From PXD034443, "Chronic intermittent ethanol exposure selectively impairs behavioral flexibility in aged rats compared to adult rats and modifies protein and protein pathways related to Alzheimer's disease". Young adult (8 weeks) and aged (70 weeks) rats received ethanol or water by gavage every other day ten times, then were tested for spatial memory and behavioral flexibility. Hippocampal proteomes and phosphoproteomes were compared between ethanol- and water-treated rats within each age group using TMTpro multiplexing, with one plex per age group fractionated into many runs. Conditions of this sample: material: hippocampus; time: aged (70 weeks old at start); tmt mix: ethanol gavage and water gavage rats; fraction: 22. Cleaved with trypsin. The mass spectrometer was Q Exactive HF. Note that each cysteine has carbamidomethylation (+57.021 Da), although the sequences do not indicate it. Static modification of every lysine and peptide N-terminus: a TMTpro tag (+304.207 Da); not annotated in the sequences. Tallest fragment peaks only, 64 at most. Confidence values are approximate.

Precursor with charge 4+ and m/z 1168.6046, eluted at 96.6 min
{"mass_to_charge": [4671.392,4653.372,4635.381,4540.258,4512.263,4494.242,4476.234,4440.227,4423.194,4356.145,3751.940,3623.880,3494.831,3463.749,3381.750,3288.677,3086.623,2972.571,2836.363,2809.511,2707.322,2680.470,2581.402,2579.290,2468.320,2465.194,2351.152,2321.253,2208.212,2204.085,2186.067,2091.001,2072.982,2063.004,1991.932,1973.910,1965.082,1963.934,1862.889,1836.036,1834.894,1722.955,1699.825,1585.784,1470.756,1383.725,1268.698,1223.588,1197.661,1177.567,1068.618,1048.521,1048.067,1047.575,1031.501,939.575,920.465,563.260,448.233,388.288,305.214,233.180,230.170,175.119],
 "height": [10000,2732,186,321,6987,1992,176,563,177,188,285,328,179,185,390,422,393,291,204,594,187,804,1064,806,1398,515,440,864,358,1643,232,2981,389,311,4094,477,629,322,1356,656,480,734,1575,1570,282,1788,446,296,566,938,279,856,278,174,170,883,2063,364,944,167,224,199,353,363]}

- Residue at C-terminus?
  Arginine, R.

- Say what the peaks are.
  175.119 is y1+, 448.233 is y3+, 563.260 is y4+, 920.465 is y7+, 1048.521 is y8+, 1177.567 is y9+, 1722.955 is y11+, 1836.036 is y12+, 1965.082 is y13+, 2321.253 is y16+, 2468.320 is y17+, 2581.402 is y18+, 2680.470 is y19+, 2809.511 is y20+, 2972.571 is y21+, 3086.623 is y22+, 3288.677 is y24+, 939.575 is b3+, 1068.618 is b4+, 1197.661 is b5+, 1268.698 is b6+, 1383.725 is b7+, 1470.756 is b8+, 1585.784 is b9+, 1699.825 is b10+, 1862.889 is b11+, 1991.932 is b12+, 2091.001 is b13+, 2204.085 is b14+, 2351.152 is b15+, 2465.194 is b16+, 2707.322 is b18+, 2836.363 is b19+, 3381.750 is b21+, 3494.831 is b22+, 3623.880 is b23+, 3751.940 is b24+, 1031.501 is y8-NH3+, 1973.910 is b12-H2O+, 2072.982 is b13-H2O+, 2186.067 is b14-H2O+, 1834.894 is a11+, 1963.934 is a12+, 2063.004 is a13+, 4671.392 is precursor+, 305.214 is cleaved tag

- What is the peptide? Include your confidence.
  SKDEEADSDNYEVLFNLEELKLEQPFIDCIR
Certainty: firm, 98%

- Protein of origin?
  Prolyl endopeptidase-like (Prepl, Q5HZA6), residues 131 to 161.

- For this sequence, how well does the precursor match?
  Compared with the calculated m/z (1168.6044), the error amounts to +0.2 ppm.